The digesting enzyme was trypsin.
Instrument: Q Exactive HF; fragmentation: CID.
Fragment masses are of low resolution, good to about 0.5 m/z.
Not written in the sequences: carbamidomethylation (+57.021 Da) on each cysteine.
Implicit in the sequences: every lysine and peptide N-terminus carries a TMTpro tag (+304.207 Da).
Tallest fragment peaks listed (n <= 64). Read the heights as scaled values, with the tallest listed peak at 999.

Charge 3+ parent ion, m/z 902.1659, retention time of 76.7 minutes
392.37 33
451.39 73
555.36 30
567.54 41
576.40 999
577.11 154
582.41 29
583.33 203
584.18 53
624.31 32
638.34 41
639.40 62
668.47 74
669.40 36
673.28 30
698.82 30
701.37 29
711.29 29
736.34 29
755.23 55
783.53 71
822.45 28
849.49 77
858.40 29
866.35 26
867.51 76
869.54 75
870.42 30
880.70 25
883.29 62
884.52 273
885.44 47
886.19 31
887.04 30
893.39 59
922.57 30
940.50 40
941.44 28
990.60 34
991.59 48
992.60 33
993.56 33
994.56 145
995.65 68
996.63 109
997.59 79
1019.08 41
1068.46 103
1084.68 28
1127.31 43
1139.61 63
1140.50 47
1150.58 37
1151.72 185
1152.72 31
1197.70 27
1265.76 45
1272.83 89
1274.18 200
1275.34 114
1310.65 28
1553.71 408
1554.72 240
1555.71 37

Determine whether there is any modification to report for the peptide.
No, none to report.

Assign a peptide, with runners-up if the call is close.
SYLSGGAGAAGGGGADPGNKK
Reliability: very strong

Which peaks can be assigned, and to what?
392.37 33 b1
451.39 73 y1
555.36 30 b2
567.54 41 n/a
576.40 999 y5++
577.11 154 n/a
582.41 29 n/a
583.33 203 y14-H2O+++ or y14-NH3+++
584.18 53 n/a
624.31 32 n/a
638.34 41 n/a
639.40 62 n/a
668.47 74 b3
669.40 36 n/a
673.28 30 n/a
698.82 30 n/a
701.37 29 n/a
711.29 29 n/a
736.34 29 n/a
755.23 55 n/a
783.53 71 y11++
822.45 28 n/a
849.49 77 n/a
858.40 29 n/a
866.35 26 n/a
867.51 76 n/a
869.54 75 b6
870.42 30 b6 isotope
880.70 25 n/a
883.29 62 n/a
884.52 273 n/a
885.44 47 n/a
886.19 31 n/a
887.04 30 n/a
893.39 59 n/a
922.57 30 b7-H2O
940.50 40 b7
941.44 28 b7 isotope
990.60 34 n/a
991.59 48 n/a
992.60 33 n/a
993.56 33 n/a
994.56 145 n/a
995.65 68 n/a
996.63 109 n/a
997.59 79 n/a
1019.08 41 y18++
1068.46 103 b9
1084.68 28 n/a
1127.31 43 n/a
1139.61 63 b10
1140.50 47 b10 isotope
1150.58 37 n/a
1151.72 185 y5
1152.72 31 y5 isotope
1197.70 27 n/a
1265.76 45 n/a
1272.83 89 n/a
1274.18 200 n/a
1275.34 114 n/a
1310.65 28 b13
1553.71 408 b16
1554.72 240 b16 isotope
1555.71 37 n/a

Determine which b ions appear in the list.
b1, b2, b3, b6, b7, b9, b10, b13 and b16.

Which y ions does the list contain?
y1, y5, y11 and y18.

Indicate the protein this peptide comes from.
Transcriptional repressor protein YY1 (YY1, P25490), residues 184 to 204.

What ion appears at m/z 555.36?
m/z 555.36, ion b2, the first 2 residues (SY), charge 1+.